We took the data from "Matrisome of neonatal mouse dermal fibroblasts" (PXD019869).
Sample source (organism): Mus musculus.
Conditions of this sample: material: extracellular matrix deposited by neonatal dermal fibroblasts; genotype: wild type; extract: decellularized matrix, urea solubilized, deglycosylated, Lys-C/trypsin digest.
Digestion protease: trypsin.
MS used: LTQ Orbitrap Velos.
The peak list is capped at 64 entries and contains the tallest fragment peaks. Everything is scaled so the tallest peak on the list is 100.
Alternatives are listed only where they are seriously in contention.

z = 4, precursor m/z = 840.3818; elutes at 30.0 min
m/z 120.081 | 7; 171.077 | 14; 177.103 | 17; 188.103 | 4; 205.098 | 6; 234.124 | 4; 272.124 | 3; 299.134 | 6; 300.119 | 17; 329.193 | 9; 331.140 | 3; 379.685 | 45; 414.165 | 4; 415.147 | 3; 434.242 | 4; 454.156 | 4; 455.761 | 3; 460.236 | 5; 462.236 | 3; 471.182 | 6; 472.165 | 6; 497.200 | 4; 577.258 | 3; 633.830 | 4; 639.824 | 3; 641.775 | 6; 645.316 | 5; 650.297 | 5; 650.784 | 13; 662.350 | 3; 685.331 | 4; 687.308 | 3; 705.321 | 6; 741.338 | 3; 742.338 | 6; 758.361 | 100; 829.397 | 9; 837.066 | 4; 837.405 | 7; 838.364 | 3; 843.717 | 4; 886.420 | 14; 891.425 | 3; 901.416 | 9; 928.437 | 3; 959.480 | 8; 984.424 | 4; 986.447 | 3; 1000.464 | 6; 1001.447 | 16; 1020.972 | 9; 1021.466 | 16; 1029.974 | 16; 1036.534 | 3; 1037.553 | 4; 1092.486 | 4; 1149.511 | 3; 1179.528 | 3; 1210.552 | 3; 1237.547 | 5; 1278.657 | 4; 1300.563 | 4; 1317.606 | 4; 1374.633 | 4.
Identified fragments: 329.193 (y3 +GPR); 460.236 (y4 +M); 1001.447 (y10); 1300.563 (y13 +P(+15.99)GE); 650.784 (y13++); 1149.511 (y25++); 1029.974 (b23++); 1179.528 (b26++ +P(+15.99)GE); 843.717 (b28+++ +NG); 984.424 (y10-NH3); 641.775 (y13-H2O++); 1020.972 (b23-H2O++); 1021.466 (b23-NH3++); 300.119 (int P(+15.99)GE); 471.182 (int P(+15.99)GENG)
Candidate sequences:
1. GYP(+15.99)GLDGAKGEAGAPGVKGESGSP(+15.99)GENGSP(+15.99)GP(+15.99)MGPR (prob. 0.15)
2. GYPGLDGAKGEAGAP(+15.99)GVKGESGSP(+15.99)GENGSP(+15.99)GP(+15.99)MGPR (prob. 0.10)
3. other (prob. 0.75)
Too few site-determining ions to place the modification firmly.